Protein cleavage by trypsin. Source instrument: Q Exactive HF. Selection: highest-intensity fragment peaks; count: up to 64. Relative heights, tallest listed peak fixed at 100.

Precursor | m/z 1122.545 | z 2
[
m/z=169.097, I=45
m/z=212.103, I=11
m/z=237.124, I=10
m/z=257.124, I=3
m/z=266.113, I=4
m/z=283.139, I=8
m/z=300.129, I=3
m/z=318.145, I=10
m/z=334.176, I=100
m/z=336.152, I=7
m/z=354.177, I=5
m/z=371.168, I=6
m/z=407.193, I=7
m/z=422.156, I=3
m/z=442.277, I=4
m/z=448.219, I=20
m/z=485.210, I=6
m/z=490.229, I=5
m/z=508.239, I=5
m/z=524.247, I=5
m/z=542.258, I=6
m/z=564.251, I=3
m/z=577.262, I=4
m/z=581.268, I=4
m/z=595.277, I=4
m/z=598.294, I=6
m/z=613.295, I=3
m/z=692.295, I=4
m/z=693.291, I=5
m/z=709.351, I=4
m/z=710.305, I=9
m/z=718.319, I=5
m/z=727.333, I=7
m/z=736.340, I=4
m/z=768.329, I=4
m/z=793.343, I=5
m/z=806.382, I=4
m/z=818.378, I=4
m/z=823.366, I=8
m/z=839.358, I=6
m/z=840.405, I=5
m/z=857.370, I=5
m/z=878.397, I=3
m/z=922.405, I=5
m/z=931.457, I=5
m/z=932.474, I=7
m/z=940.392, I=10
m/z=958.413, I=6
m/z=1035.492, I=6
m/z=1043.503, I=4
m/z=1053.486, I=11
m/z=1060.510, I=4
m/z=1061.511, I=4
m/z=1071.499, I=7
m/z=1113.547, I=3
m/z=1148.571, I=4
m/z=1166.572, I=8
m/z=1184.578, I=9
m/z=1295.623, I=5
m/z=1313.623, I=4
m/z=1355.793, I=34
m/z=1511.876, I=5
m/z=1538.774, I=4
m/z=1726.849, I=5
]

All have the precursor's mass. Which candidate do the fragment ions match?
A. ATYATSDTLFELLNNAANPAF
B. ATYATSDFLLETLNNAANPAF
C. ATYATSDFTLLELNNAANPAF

C, ATYATSDFTLLELNNAANPAF.

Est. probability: 99%
What each peak is:
| m/z | ion |
|---|---|
| 237.124 | y2 |
| 334.176 | y3 |
| 448.219 | y4 |
| 818.378 | y8 |
| 931.457 | y9 |
| 1060.510 | y10 |
| 336.152 | b3 |
| 407.193 | b4 |
| 508.239 | b5 |
| 595.277 | b6 |
| 710.305 | b7 |
| 857.370 | b8 |
| 958.413 | b9 |
| 1071.499 | b10 |
| 1184.578 | b11 |
| 1313.623 | b12 |
| 318.145 | b3-18 |
| 490.229 | b5-18 |
| 577.262 | b6-18 |
| 692.295 | b7-18 |
| 839.358 | b8-18 |
| 940.392 | b9-18 |
| 1053.486 | b10-18 |
| 1166.572 | b11-18 |
| 1295.623 | b12-18 |
| 1043.503 | a10 |
| 1113.547 | parent-18^2+ |
| 169.097 | internal-PA |
| 212.103 | internal-NP |
| 257.124 | internal-NAA |
| 283.139 | internal-ANP |
| 300.129 | internal-NNA |
| 354.177 | internal-AANP |
| 371.168 | internal-NNAA |
| 1061.511 | y10 isotope |